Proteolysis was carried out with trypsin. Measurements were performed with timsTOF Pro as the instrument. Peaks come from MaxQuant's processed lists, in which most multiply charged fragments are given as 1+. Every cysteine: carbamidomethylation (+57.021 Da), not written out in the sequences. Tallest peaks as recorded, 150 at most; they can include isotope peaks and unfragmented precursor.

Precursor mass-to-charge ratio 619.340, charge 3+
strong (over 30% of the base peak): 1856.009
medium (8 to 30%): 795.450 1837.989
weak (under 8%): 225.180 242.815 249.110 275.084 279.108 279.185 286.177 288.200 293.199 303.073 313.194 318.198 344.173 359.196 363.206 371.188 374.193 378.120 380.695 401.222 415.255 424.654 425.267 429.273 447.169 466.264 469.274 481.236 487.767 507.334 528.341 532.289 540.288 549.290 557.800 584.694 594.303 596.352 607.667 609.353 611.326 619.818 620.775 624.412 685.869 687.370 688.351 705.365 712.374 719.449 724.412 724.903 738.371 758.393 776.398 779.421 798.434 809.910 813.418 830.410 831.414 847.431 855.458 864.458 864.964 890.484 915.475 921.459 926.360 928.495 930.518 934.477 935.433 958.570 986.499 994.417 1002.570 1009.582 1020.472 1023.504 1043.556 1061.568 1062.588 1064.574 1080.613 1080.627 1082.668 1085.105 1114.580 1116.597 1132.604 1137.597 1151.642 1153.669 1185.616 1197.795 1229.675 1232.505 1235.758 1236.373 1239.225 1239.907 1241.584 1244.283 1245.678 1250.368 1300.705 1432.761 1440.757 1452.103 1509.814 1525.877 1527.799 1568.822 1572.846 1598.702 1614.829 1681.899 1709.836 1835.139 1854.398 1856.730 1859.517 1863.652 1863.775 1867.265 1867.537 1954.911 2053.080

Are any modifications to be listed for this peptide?
Yes, this peptide carries hydroxyisobutyrylation on K10.

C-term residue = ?
Arginine, i.e. R.

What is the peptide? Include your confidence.
  KLSSAMSAAK[hydroxyisobutyryl]AIADHIR: very likely, 90%

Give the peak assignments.
288.200 -> y2, 425.267 -> y3, 540.288 -> y4, 611.326 -> y5, 724.412 -> y6, 795.450 -> y7, 1009.582 -> y8, 1080.613 -> y9, 1440.757 -> y13, 1527.799 -> y14, 1614.829 -> y15, 864.458 -> y16^2, 705.365 -> b7, 776.398 -> b8, 847.431 -> b9, 1061.568 -> b10, 1132.604 -> b11, 1245.678 -> b12, 1568.822 -> b15, 1681.899 -> b16, 594.303 -> y5-17, 712.374 -> y13-17^2, 855.458 -> y16-18^2, 469.274 -> b5-18, 758.393 -> b8-18, 830.410 -> b9-17, 1043.556 -> b10-18, 557.800 -> b11-18^2, 1856.009 -> precursor, 359.196 -> internal LSSA, 831.414 -> b9-17 M+1, 864.964 -> y16^2 M+1

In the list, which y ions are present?
y2, y3, y4, y5, y6, y7, y8, y9, y13, y14, y15 and y16.

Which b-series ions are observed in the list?
b7, b8, b9, b10, b11, b12, b15 and b16.

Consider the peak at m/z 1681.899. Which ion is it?
The signal at m/z 1681.899 corresponds to b16, namely the first 16 residues (KLSSAMSAAKAIADHI), charge 1+.